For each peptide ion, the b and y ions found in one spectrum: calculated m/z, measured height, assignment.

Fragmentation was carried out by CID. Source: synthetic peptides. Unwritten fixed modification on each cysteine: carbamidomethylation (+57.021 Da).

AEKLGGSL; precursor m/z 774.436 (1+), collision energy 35
```text
    329.18 : 1300 = b3
    442.27 : 4799 = b4
    446.26 : 1300 = y5
    499.29 : 1800 = b5
    556.31 : 9999 = b6
    574.36 : 5400 = y6
    643.34 : 7597 = b7
    703.40 : 300 = y7
```

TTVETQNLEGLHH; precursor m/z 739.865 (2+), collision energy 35
```text
    293.14 : 1666 = y2
    302.17 : 555 = b3
    406.22 : 833 = y3
    431.21 : 2221 = b4
    463.24 : 9164 = y4
    524.76 : 3056 = y9²⁺
    532.26 : 3332 = b5
    589.28 : 3610 = y10²⁺
    592.28 : 8886 = y5
    638.82 : 8886 = y11²⁺
    660.32 : 1389 = b6
    662.33 : 2778 = b12²⁺
    689.34 : 2778 = y12²⁺
    705.37 : 6386 = y6
    774.36 : 1389 = b7
    819.41 : 8334 = y7
    887.45 : 2221 = b8
    947.47 : 4167 = y8
    1016.49 : 2500 = b9
    1048.52 : 9999 = y9
    1073.51 : 833 = b10
    1177.56 : 5000 = y10
    1186.59 : 1944 = b11
    1276.63 : 1666 = y11
    1323.65 : 6664 = b12
```

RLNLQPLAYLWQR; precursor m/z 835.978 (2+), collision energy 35
```text
    270.19 : 200 = b2
    303.18 : 300 = y2
    384.24 : 700 = b3
    418.72 : 200 = y6²⁺
    453.78 : 600 = b8²⁺
    489.26 : 1000 = y3
    497.32 : 1500 = b4
    523.79 : 100 = y8²⁺
    535.31 : 700 = b9²⁺
    587.82 : 100 = y9²⁺
    591.85 : 400 = b10²⁺
    602.34 : 1100 = y4
    625.38 : 5698 = b5
    684.89 : 900 = b11²⁺
    701.39 : 900 = y11²⁺
    722.43 : 300 = b6
    748.92 : 1200 = b12²⁺
    757.93 : 200 = y12²⁺
    765.40 : 1300 = y5
    906.55 : 4499 = b8
    949.53 : 400 = y7
    1046.58 : 9999 = y8
    1069.62 : 4299 = b9
    1174.64 : 2400 = y9
    1182.70 : 8398 = b10
    1287.72 : 1400 = y10
    1368.78 : 3501 = b11
    1401.76 : 2300 = y11
    1496.84 : 3798 = b12
    1514.85 : 2900 = y12
```

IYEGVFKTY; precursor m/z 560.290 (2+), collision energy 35
```text
    182.08 : 3403 = y1
    277.15 : 5107 = b2
    283.13 : 2766 = y2
    357.69 : 1915 = y6²⁺
    406.20 : 2127 = b3
    411.22 : 2553 = y3
    422.22 : 425 = y7²⁺
    463.22 : 851 = b4
    469.75 : 851 = b8²⁺
    503.75 : 638 = y8²⁺
    657.36 : 1064 = y5
    709.36 : 1701 = b6
    714.38 : 5107 = y6
    837.45 : 2978 = b7
    843.42 : 9999 = y7
    938.50 : 3403 = b8
    1006.49 : 851 = y8
```

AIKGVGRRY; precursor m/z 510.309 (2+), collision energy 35
```text
    185.13 : 100 = b2
    313.22 : 200 = b3
    338.18 : 900 = y2
    341.72 : 100 = b7²⁺
    354.20 : 800 = y6²⁺
    370.24 : 700 = b4
    418.25 : 1300 = y7²⁺
    419.77 : 9999 = b8²⁺
    469.31 : 700 = b5
    474.79 : 500 = y8²⁺
    494.28 : 600 = y3
    526.33 : 600 = b6
    551.30 : 200 = y4
    650.37 : 100 = y5
    682.44 : 1200 = b7
    707.39 : 700 = y6
    835.49 : 200 = y7
```

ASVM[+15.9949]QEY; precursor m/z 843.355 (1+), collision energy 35
```text
    258.14 : 400 = b3
    311.12 : 100 = y2
    405.18 : 1500 = b4
    439.18 : 900 = y3
    533.24 : 2099 = b5
    586.22 : 3200 = y4
    662.28 : 9999 = b6
    685.29 : 1999 = y5
```

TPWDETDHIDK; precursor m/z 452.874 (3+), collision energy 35
```text
    147.11 : 513 = y1
    199.11 : 2309 = b2
    256.64 : 1282 = y4²⁺
    262.14 : 513 = y2
    364.68 : 1795 = y6²⁺
    375.22 : 1282 = y3
    385.19 : 513 = b3
    429.20 : 1282 = y7²⁺
    486.72 : 2052 = y8²⁺
    491.70 : 769 = b8²⁺
    500.21 : 769 = b4
    512.28 : 769 = y4
    548.24 : 513 = b9²⁺
    579.76 : 9999 = y9²⁺
    605.75 : 5128 = b10²⁺
    627.31 : 769 = y5
    628.28 : 4618 = y10²⁺
    629.26 : 4361 = b5
    728.36 : 513 = y6
    845.33 : 513 = b7
    857.40 : 769 = y7
    972.43 : 513 = y8
```